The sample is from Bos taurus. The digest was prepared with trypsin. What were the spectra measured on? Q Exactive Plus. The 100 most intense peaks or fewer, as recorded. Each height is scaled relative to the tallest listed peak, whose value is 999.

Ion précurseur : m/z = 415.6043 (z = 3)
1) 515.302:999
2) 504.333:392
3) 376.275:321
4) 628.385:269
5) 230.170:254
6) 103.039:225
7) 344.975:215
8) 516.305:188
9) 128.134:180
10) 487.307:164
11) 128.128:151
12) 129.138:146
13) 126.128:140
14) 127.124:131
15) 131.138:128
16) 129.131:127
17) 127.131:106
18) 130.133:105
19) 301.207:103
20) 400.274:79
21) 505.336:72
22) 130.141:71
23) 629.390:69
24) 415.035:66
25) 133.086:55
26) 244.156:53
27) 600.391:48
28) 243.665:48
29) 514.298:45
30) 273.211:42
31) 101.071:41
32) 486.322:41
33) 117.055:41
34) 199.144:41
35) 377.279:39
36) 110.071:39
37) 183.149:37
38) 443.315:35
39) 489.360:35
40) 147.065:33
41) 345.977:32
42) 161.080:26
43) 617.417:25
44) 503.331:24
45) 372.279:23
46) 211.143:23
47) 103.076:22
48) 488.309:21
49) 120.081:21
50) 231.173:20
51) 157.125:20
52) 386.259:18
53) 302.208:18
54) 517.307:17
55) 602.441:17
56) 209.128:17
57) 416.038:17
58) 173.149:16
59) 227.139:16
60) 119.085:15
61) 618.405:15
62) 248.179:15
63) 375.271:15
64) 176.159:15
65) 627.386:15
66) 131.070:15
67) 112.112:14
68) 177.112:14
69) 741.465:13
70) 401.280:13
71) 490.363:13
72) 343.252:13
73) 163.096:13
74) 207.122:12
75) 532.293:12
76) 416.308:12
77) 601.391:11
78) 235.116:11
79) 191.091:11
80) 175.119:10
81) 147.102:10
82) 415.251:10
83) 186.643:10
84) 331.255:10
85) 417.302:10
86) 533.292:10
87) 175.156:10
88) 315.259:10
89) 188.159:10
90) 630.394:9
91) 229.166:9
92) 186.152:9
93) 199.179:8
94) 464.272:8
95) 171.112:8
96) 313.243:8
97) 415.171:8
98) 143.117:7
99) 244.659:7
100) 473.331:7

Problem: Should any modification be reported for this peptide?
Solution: Yes, it has a TMT 6/10/11-plex tag on the N-terminus and a TMT 6/10/11-plex tag on K7.

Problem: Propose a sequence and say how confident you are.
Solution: [TMT6plex]-AVDLIQK[TMT6plex] (confident, 99%)

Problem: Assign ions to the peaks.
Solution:
376.28,y1
504.33,y2
617.42,y3
301.21,b1
400.27,b2
515.30,b3
628.39,b4
741.47,b5
486.32,y2-H2O
244.16,y2-NH3++
600.39,y3-NH3
273.21,a1
372.28,a2
487.31,a3
101.07,imm Q
230.17,whole tag
126.13,tag reporter
127.12,tag reporter
127.13,tag reporter
128.13,tag reporter
128.13,tag reporter
129.13,tag reporter
129.14,tag reporter
130.13,tag reporter
130.14,tag reporter
131.14,tag reporter
231.17,whole tag M+1
244.66,y2-NH3++ M+1
302.21,b1 M+1
377.28,y1 M+1
401.28,b2 M+1
488.31,a3 M+1
505.34,y2 M+1
516.31,b3 M+1
517.31,b3 M+2
601.39,y3-NH3 M+1
629.39,b4 M+1
630.39,b4 M+2

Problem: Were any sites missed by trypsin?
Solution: No missed cleavages.